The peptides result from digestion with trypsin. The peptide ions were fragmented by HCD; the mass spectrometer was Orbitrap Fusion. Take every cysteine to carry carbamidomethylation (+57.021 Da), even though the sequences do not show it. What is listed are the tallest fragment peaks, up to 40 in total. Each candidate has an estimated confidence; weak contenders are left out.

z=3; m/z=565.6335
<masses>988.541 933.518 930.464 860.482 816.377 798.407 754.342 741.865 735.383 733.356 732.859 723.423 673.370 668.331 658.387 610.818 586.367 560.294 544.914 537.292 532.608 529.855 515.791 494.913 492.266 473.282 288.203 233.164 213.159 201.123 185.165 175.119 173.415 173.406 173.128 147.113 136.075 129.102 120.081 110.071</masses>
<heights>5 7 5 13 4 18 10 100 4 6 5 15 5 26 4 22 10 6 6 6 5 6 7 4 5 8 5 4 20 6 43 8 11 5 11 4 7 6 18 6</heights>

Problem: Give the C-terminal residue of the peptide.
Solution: Arginine, R.

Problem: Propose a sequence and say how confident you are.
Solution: VLFDTMQHHLALNR
ID confidence: 99%

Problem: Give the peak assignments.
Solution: 741.87 y12(2+), 185.17 a2, 668.33 y11(2+), 610.82 y10(2+), 213.16 b2, 798.41 y13(2+), 120.08 F immonium, 723.42 y6, 860.48 y7, 586.37 y5, 175.12 y1, 473.28 y4, 733.36 y12-NH3(2+), 560.29 y9(2+), 110.07 H immonium, 532.61 y13(3+), 732.86 y12-H2O(2+), 988.54 y8, 494.91 y12(3+)